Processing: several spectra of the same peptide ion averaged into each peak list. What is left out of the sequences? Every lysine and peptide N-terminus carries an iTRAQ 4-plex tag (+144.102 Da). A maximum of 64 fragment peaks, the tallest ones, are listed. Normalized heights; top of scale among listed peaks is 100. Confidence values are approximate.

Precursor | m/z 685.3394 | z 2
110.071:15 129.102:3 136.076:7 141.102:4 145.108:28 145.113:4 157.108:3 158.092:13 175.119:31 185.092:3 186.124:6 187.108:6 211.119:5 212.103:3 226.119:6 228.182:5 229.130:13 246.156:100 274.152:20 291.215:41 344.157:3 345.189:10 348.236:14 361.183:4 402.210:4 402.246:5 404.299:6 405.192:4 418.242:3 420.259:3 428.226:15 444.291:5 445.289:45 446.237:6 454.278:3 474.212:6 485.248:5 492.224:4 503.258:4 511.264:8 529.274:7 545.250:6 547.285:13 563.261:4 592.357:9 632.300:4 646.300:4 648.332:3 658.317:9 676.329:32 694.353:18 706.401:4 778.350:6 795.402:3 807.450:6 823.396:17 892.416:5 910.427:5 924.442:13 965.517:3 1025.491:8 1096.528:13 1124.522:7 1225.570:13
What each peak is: 175.12 (y1), 246.16 (y2), 361.18 (y3), 694.35 (y6), 924.44 (y8), 1025.49 (y9), 1096.53 (y10), 274.15 (b1), 345.19 (b2), 446.24 (b3), 547.29 (b4), 676.33 (b5), 823.40 (b6), 910.43 (b7), 1124.52 (b9), 157.11 (y1-H2O), 158.09 (y1-NH3), 229.13 (y2-NH3), 344.16 (y3-NH3), 428.23 (b3-H2O), 529.27 (b4-H2O), 658.32 (b5-H2O), 892.42 (b7-H2O), 418.24 (a3), 648.33 (a5), 795.40 (a6), 187.11 (SV internal), 145.11 (intact tag)
Likeliest peptide: EATTEFSVDAR
Confidence in the match: 99%
Mods: only the fixed ones
Theoretical neutral mass: 1368.6643 Da
Share of listed intensity explained: 60%
Bond coverage: 10 of 10
Residues the ladder does not order: none

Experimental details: The origin of the sample is Plasmodium falciparum. Fragment ions were generated by HCD.